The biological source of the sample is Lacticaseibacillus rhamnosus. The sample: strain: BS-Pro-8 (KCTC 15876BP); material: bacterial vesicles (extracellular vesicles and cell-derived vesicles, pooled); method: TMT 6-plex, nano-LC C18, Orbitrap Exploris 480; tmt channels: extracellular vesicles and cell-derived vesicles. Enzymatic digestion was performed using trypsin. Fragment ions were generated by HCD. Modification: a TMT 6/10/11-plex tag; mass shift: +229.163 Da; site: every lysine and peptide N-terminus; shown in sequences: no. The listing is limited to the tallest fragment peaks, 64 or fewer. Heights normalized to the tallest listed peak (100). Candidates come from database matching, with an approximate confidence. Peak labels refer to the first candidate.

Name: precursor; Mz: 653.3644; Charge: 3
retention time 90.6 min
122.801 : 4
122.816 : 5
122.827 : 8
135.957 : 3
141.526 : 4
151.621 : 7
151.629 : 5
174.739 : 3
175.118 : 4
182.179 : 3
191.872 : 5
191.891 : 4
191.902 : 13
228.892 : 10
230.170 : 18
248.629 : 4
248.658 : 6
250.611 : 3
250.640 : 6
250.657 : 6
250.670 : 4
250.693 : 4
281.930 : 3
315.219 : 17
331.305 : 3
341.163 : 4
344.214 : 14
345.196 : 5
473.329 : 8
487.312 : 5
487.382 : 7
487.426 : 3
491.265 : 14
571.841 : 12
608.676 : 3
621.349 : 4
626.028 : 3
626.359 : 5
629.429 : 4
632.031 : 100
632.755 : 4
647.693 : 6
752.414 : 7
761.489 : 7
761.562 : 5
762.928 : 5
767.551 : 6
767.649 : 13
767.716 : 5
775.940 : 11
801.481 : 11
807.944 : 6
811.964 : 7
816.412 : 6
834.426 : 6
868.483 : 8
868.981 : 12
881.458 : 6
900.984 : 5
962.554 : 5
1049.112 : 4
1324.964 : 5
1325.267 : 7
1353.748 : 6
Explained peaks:
  175.12 y1
  629.43 y3
  315.22 y3^2
  801.48 y5
  571.84 y8^2
  807.94 y12^2
  344.21 b1
  816.41 b5
  1353.75 y10-NH3
  775.94 y12-CH4SO^2
  752.41 b5-CH4SO
  881.46 b6-CH4SO
  632.03 prec-CH4SO^3
  647.69 prec-NH3^3
  230.17 cleaved tag
Sequences that fit:
- NPM[Oxidation]LDELVGDKPR (90%)
Chemical formula: C79[13C]8H146N20[15N]2O26S; Calculated monoisotopic mass: 1957.0708 Da; Mass error: +0.3 ppm; Explained intensity: 45%; Neutral mass: 1957.071 Da